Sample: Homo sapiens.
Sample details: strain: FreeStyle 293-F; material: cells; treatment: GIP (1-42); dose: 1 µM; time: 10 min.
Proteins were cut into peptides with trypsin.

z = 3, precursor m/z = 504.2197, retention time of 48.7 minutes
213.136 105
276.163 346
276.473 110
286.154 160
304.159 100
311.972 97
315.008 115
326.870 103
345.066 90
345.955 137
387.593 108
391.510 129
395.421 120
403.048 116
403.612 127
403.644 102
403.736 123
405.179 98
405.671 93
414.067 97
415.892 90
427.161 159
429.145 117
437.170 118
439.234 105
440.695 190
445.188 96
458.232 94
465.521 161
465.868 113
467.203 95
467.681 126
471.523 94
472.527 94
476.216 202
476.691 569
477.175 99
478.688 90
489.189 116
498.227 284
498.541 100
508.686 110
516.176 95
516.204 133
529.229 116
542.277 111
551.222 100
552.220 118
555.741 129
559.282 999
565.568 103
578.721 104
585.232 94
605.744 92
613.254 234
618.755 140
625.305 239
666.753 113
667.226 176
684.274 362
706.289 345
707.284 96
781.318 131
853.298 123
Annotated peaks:
y2	276.163
y5	559.282
y9^2	498.227
y10^2	555.741
y11^2	613.254
y12^2	706.289
b2	286.154
b4	516.204
parent-NH3^3	498.541
GIID(ca) internal	437.170
Best candidate: VWDDGIIDPADTR + a calcium ion in place of two protons (+37.947 Da) (site open) [90%]
From protein: Methylcrotonoyl-CoA carboxylase beta chain, mitochondrial (MCCC2, Q9HCC0); Precursor neutral mass: 1509.637 Da